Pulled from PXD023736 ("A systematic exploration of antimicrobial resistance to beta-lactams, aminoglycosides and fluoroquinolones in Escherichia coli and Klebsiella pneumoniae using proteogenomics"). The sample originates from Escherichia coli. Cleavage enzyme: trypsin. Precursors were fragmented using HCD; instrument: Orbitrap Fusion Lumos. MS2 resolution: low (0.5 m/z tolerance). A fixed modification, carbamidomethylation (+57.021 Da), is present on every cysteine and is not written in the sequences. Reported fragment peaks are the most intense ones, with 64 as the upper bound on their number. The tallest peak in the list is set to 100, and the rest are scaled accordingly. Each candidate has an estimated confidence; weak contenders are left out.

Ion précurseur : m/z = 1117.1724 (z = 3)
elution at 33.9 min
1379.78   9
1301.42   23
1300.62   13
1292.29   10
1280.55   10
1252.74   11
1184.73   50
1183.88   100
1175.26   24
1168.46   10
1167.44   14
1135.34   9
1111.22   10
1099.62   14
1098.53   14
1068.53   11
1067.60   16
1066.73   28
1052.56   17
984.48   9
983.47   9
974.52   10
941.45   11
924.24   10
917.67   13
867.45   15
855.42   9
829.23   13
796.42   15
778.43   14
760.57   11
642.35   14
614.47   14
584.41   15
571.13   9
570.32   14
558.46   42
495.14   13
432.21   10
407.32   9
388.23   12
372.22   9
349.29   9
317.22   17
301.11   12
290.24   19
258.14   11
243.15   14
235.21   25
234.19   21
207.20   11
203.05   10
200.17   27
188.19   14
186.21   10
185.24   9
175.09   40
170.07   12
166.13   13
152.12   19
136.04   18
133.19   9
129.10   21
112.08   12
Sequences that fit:
  GAAMGCSNPHPHGQIWANSFLPNEAEREDR with an M+1 precursor	toss-up, 40%
  GAAMGCSNPHPHGQIWAN[Deamidated]SFLPNEAEREDR	long shot, 20%
  GAAMGCSNPHPHGQIWANSFLPN[Deamidated]EAEREDR	long shot, 15%
Fragment annotation (top candidate): 175.09 y1; 290.24 y2; 558.46 y9 2+; 917.67 y15 2+; 1066.73 y18 2+; 1135.34 y19 2+; 1183.88 y20 2+; 1300.62 y22 2+; 129.10 b2; 200.17 b3; 388.23 b5; 983.47 b10; 1098.53 y9-NH3; 1111.22 parent-H2O 3+